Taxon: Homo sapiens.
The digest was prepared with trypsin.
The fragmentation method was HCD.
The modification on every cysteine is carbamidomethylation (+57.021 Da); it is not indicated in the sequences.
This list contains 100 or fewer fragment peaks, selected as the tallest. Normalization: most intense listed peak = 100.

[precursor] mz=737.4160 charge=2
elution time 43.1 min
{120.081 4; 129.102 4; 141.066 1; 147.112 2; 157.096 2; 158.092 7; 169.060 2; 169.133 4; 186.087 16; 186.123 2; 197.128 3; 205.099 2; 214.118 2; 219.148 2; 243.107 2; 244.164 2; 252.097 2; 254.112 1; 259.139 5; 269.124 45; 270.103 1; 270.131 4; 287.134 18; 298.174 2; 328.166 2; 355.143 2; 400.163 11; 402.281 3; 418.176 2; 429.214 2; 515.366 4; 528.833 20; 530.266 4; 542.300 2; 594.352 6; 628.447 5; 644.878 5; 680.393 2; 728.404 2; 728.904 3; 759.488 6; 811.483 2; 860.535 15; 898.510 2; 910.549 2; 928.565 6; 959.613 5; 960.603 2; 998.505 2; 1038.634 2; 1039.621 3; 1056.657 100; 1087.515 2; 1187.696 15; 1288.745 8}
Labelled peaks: 147.112 (y1 +K), 402.281 (y3 +RV), 515.366 (y4 +I), 628.447 (y5 +L), 759.488 (y6 +M), 860.535 (y7 +T), 959.613 (y8 +V), 1056.657 (y9 +P), 528.833 (y9++), 1187.696 (y10 +M), 594.352 (y10++), 1288.745 (y11 +T), 644.878 (y11++), 680.393 (y12++ +A), 186.087 (b2 +NA), 287.134 (b3 +T), 418.176 (b4 +M), 129.102 (y1-H2O), 1039.621 (y9-NH3), 169.060 (b2-NH3), 269.124 (b3-H2O), 400.163 (b4-H2O), 158.092 (a2), 259.139 (a3), 728.404 (precursor-H2O++), 728.904 (precursor-NH3++), 169.133 (internal-PV-CO), 197.128 (internal-PV), 298.174 (internal-PVT), 328.166 (internal-MPV), 429.214 (internal-TMPV), 542.300 (internal-PVTML)
Candidate sequences: {"NATMPVTMLIRVK": "high, 99%"}
Modifications: none | Molecular formula: C64H116N18O17S2 | Explained intensity: 86% | Protein match: Nuclear pore complex protein Nup50 (NUP50, Q9UKX7) | Measured neutral mass: 1472.817 Da